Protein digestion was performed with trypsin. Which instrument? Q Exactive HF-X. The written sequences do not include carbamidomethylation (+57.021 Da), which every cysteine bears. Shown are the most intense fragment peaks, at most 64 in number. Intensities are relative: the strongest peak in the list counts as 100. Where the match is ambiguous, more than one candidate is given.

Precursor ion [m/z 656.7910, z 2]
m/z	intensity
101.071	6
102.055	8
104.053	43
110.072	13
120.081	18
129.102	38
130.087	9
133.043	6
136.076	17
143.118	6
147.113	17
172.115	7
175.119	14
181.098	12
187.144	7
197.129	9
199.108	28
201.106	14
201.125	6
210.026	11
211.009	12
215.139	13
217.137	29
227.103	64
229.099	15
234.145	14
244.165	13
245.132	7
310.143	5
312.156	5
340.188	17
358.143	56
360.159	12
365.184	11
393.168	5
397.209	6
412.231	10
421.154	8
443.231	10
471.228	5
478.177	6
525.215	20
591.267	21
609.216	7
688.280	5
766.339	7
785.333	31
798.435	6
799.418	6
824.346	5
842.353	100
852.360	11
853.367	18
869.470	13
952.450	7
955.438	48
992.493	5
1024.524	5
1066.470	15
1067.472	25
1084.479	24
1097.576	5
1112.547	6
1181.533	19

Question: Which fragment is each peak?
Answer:
- imm E, 102.055
- imm M, 104.053
- y1-H2O, 129.102
- y1-NH3, 130.087
- imm C(cam), 133.043
- imm Y, 136.076
- y1, 147.113
- PE-CO internal, 199.108
- a2, 201.106
- PE internal, 227.103
- b2, 229.099
- y2, 234.145
- PEI internal, 340.188
- b3, 358.143
- y3, 365.184
- y6²⁺, 393.168
- PEIG internal, 397.209
- PYC internal, 421.154
- a4, 443.231
- b4, 471.228
- GPYC internal, 478.177
- y4, 525.215
- y10²⁺, 591.267
- y5, 688.280
- y6, 785.333
- y7-H2O, 824.346
- y7, 842.353
- y8, 955.438
- y9-H2O, 1066.470
- y9, 1084.479
- y10, 1181.533

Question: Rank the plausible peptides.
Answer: MPEIGPYCMSK
Assignment confidence: very strong